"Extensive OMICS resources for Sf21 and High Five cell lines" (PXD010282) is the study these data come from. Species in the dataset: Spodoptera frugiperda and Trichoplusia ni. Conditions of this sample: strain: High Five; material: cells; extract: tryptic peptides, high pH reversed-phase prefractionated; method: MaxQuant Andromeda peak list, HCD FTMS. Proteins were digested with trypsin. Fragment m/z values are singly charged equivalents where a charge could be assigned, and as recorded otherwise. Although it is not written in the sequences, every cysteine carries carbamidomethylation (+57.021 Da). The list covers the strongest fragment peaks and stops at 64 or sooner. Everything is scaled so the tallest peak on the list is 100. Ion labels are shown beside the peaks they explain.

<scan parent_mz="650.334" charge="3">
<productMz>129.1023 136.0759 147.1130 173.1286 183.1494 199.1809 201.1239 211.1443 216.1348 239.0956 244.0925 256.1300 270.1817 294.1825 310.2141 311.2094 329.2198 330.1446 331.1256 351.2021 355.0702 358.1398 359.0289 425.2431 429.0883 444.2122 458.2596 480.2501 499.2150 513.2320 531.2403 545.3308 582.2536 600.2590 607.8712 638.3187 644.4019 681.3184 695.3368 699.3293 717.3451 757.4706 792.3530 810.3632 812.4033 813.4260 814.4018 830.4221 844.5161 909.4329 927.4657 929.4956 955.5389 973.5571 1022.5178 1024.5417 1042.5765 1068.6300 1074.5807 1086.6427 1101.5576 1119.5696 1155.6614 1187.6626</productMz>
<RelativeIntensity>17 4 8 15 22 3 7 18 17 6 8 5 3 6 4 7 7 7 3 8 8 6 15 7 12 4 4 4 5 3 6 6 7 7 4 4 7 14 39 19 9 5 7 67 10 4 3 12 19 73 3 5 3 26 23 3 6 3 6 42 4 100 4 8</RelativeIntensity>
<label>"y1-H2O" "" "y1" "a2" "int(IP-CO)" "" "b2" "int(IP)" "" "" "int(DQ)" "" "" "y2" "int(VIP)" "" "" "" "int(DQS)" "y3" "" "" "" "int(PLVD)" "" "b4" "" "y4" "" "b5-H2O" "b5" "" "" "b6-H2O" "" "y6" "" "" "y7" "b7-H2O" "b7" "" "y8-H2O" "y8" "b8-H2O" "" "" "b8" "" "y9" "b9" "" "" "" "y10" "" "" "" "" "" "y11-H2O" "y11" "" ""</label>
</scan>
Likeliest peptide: SLDQSSVIPLVDGGTEGFK [99%]
Modifications: none
Chemical formula: C85H137N21O31
Calculated monoisotopic mass: 1947.9789 Da
Matched intensity: 64%
Backbone bonds with an ion: 14 of 18
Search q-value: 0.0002
Order not shown by the fragments: S1-L2, D3-Q4, S6-V7, G14-T15